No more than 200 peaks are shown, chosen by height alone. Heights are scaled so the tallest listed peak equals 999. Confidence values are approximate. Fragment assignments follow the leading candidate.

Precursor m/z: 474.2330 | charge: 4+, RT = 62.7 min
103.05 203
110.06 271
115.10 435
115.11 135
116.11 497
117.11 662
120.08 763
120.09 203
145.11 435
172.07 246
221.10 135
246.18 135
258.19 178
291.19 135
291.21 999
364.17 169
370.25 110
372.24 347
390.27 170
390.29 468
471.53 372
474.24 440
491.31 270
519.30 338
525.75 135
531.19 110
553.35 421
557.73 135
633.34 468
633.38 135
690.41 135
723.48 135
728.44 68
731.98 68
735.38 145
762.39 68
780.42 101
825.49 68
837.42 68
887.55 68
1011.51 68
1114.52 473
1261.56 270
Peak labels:
291.21: y1+
390.29: y2+
553.35: y3+
690.41: y4+
1114.52: y7+
1261.56: y8+
258.19: b1+
372.24: b2+
519.30: b3+
633.34: b4+
780.42: b5+
762.39: b5-H2O+
491.31: a3+
115.11: tag reporter
116.11: tag reporter
117.11: tag reporter
Match: (+144.10)-LNFNFC(+45.99)QM(+15.99)HYVK(+144.10)
Posterior probability: 99%
Mods: an iTRAQ 4-plex tag on the N-terminus, methylthio (MMTS) blocking on C6, oxidation on M8 and an iTRAQ 4-plex tag on K12
Elemental formula: C80[13C]6H128N20[15N]2O20S3
Theoretical neutral mass: 1892.8979 Da
Bonds covered: 9 of 11
Order not fixed by the main ion series: C6-M8

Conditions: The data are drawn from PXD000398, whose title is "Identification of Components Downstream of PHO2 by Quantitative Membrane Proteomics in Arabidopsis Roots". Species: Arabidopsis thaliana. The study searched for proteins downstream of the ubiquitin-conjugating enzyme PHO2 in Arabidopsis roots. It used iTRAQ-labelled quantitative membrane proteomics, comparing wild type and the pho2 mutant under two phosphate growth conditions, with SCX-fractionated replicate sets. The protein sample was treated with trypsin for digestion. Spectrometer: TripleTOF 5600.